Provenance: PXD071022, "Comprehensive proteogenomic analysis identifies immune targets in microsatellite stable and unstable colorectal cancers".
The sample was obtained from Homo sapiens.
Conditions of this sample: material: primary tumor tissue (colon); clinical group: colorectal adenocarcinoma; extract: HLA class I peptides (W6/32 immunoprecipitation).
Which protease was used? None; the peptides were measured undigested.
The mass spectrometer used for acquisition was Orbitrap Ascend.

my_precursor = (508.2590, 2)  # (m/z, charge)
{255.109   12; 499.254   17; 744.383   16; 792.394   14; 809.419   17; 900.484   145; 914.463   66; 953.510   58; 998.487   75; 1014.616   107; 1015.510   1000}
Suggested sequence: DRMIHRST
How sure: good, 90%
Monoisotopic mass: 1014.5029 Da
Error: +0.5 ppm
Bond coverage: 3 of 7
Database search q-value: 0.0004
Observed mass: 1014.503 Da
Annotated peaks:
* 744.383 = y(6)
* 900.484 = y(7)
* 809.419 = b(6)
* 255.109 = b(2)-NH3
* 792.394 = b(6)-NH3
* 499.254 = precursor-H2O++
* 1015.510 = precursor